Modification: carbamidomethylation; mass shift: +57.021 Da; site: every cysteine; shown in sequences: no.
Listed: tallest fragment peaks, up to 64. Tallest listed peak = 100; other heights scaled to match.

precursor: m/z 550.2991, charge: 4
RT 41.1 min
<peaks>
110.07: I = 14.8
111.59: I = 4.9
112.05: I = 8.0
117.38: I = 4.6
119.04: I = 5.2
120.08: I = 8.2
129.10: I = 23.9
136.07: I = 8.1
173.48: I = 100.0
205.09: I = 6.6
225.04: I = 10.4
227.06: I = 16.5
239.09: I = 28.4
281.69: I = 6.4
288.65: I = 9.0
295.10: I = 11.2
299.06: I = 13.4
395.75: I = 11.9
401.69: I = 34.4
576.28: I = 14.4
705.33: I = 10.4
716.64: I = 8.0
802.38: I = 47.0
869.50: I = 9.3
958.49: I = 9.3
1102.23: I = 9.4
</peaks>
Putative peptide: ETKKHVLFGTVGVPEHTYR
Assignment confidence: 0.60
Alternative assignments: none of these, 0.40
Labelled peaks:
  110.07 immonium H
  120.08 immonium F
  136.07 immonium Y
  288.65 y4^2
  401.69 y6^2
  576.28 y4
  705.33 y5
  802.38 y6

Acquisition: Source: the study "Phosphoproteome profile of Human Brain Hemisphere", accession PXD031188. The sample was obtained from Homo sapiens. Phosphoproteome map of neuroanatomical regions of the human brain, comparing left and right hemispheres and regions. Tissue from each region and hemisphere was phospho-enriched and analysed by label-free LC-MS/MS. Sample conditions: material: brain, frontal cortex; hemisphere: left; extract: TiO2 phosphopeptide enrichment. Proteolysis was carried out with trypsin. Tandem mass spectra were obtained on Orbitrap Fusion by means of HCD fragmentation.